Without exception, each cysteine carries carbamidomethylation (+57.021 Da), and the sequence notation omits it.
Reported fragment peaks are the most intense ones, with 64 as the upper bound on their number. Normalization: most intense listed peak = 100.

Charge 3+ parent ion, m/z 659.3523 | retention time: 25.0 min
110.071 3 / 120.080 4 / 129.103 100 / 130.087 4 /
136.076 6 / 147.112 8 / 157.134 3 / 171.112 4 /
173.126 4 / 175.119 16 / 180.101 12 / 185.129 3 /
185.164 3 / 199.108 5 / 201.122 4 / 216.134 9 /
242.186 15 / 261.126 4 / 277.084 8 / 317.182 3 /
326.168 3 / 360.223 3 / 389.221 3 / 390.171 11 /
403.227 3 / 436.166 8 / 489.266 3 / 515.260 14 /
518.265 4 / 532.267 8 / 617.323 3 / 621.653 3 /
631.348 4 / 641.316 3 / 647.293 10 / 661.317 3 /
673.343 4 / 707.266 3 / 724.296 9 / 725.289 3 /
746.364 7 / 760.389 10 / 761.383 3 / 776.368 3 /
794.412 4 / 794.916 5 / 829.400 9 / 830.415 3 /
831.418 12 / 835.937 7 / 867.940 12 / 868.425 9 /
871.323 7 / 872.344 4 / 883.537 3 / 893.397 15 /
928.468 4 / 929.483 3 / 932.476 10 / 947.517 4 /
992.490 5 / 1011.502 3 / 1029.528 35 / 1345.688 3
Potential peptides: {"LKM[+15.9949]EITSKPTALDELDR": "high, 99%"}
Elemental formula: C84H146N22O30S
Calculated monoisotopic mass: 1975.0296 Da
Explained intensity: 39%
Measured neutral mass: 1975.035 Da
Residues whose order the peaks leave open: T6-K8, L15-D16
Ion assignments:
  175.119 y1
  403.227 y3
  532.267 y4
  647.293 y5
  760.389 y6
  831.418 y7
  932.476 y8
  1029.528 y9
  515.260 y9^2
  1345.688 y12
  673.343 y12^2
  794.412 y14^2
  867.940 y15^2
  621.653 y16^3
  242.186 b2
  389.221 b3
  518.265 b4
  631.348 b5
  947.517 b8
  1011.502 y9-18
  317.182 internal TSK
  390.171 internal M[+15.9949]EI
  794.916 y14^2 isotope

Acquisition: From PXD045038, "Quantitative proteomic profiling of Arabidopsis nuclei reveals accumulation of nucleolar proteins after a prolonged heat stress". Sample from Arabidopsis thaliana. Sample conditions: strain: Col-0; material: seedling nuclei; time: 15-day-old seedlings; medium: MS medium with 1% sucrose; extract: nuclear protein extract. The proteins underwent trypsin digestion. Note that the instrument was Q Exactive Plus.